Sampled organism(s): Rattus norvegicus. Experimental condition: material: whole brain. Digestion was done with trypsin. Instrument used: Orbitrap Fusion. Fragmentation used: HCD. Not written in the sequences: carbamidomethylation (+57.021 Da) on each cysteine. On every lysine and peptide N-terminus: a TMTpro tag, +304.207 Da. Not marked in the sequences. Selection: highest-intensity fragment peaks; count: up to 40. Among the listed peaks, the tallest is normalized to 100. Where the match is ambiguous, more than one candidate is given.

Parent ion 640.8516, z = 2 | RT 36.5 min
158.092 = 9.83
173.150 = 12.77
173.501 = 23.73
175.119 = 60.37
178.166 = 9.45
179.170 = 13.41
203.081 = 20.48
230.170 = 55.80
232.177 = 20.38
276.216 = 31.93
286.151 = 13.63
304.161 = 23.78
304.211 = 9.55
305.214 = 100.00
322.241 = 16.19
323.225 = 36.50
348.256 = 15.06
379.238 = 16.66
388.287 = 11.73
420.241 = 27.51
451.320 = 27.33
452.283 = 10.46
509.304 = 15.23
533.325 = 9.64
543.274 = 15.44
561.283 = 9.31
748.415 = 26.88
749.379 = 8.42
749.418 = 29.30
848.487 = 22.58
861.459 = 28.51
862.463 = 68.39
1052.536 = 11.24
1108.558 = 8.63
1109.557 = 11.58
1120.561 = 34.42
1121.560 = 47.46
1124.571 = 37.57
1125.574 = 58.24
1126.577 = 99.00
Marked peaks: 158.092 [y1-NH3]; 175.119 [y1]; 286.151 [y2-NH3]; 305.214 [intact tag]; 420.241 [b1]; 533.325 [b2]; 748.415 [b4]; 861.459 [y7]
Best candidate: DITNVMQR - fairly high
PTMs: only the fixed ones
Molecular formula: C47[13C]7H94N14[15N]2O17S
Calculated mass: 1279.6879 Da
Explained intensity: 25%
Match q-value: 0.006